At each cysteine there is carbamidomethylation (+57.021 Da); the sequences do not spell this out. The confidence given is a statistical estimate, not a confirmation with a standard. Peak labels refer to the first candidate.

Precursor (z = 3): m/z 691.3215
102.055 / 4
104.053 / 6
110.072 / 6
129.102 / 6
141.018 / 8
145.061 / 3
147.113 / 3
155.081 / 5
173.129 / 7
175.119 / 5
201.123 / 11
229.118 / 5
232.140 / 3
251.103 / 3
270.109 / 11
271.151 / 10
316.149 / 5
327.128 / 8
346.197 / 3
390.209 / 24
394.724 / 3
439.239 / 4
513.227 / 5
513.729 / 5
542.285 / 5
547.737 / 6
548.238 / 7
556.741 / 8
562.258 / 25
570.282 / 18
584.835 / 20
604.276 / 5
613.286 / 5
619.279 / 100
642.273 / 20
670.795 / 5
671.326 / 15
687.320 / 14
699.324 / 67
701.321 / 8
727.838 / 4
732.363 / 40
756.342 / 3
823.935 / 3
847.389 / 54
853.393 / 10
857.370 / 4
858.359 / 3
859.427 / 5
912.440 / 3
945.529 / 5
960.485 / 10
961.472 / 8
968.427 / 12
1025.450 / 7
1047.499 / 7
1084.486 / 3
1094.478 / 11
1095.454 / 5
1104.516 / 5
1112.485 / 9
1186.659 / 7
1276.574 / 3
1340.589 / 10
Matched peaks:
102.055,imm(E)
104.053,imm(M)
145.061,int(GS)
155.081,int(PG)
173.129,int(SL-CO)
175.119,y1
201.123,int(SL)
229.118,int(LD)
232.140,y2
270.109,int(PGN[+0.9840])
271.151,b3
316.149,int(SLD)
327.128,int(PGN[+0.9840]G)
390.209,y4
439.239,b5
513.227,b11++
513.729,b11++ isotope
542.285,a6
547.737,b12-H2O++
548.238,b12-H2O++ isotope
556.741,b12++
562.258,y6
570.282,b6
604.276,b13-H2O++
613.286,b13++
619.279,y7
670.795,b14++
671.326,a7
687.320,y15++
699.324,b7
732.363,y8
847.389,y9
853.393,b9
968.427,b10
1025.450,b11
1047.499,y11
1084.486,a12
1094.478,b12-H2O
1095.454,b12-NH3
1104.516,y12
1112.485,b12
1276.574,y14
1340.589,b14
Peptide candidates: {"GGRPAMEPGN[+0.9840]GSLDLGGDSAGR": "99%"}
Modifications: deamidation on N10
Molecular formula: C82H134N28O33S
Intensity explained: 81%
Bond coverage: 16 of 21
Source protein: Heterogeneous nuclear ribonucleoprotein U (HNRNPU, Q00839)
Position in protein: 48-69
Organism: Homo sapiens
Precursor neutral mass: 2070.943 Da

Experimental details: The biological source of the sample is Homo sapiens. Sample conditions: method: Q Exactive, LC-MS/MS. Fragmentation = HCD.